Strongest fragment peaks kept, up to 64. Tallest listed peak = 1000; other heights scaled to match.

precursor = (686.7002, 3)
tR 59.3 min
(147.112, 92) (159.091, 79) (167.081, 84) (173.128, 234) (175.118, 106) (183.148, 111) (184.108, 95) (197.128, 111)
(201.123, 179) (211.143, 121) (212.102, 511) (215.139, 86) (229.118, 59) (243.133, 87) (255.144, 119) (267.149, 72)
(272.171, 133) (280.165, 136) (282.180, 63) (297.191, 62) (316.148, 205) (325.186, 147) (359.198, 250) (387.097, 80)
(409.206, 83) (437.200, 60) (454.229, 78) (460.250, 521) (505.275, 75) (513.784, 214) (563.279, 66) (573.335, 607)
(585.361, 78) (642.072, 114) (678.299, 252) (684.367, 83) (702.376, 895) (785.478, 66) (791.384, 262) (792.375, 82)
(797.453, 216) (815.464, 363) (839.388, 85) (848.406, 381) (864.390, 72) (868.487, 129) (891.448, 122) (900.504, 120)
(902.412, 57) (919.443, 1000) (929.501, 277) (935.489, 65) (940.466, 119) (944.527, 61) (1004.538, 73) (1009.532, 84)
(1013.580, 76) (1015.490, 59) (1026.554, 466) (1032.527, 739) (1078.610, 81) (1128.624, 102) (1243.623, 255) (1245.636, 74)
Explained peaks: y1 +R at 175.118, y2 +P at 272.171, y4 +TS at 460.250, y5 +L at 573.335, y6 +E at 702.376, y7 +I at 815.464, y8 +N at 929.501, y9 +P at 1026.554, y9 2+ at 513.784, b6 at 678.299, b7 +L at 791.384, b8 +G at 848.406, b9 +A at 919.443, b10 +L at 1032.527, b12 +PN at 1243.623, y2-NH3 at 255.144, y6-H2O at 684.367, y7-H2O at 797.453, y9-NH3 at 1009.532, b9-NH3 at 902.412, a9 at 891.448, a10 at 1004.538, LP-CO internal at 183.148, PN-CO internal at 184.108, LT-H2O internal at 197.128, LP internal at 211.143, PN internal at 212.102, LT internal at 215.139, IE internal at 243.133, ALP internal at 282.180, LPN internal at 325.186, PNIE internal at 454.229
Top candidate: C(pyrocam)AVLNHLGALPNIELTSPR
Conf.: 0.70
Competing matches: -

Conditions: Origin (species): Canis lupus lupus. Sample conditions: material: periodontal ligament stem cells. Proteins were digested with trypsin. Spectra were acquired on Q Exactive.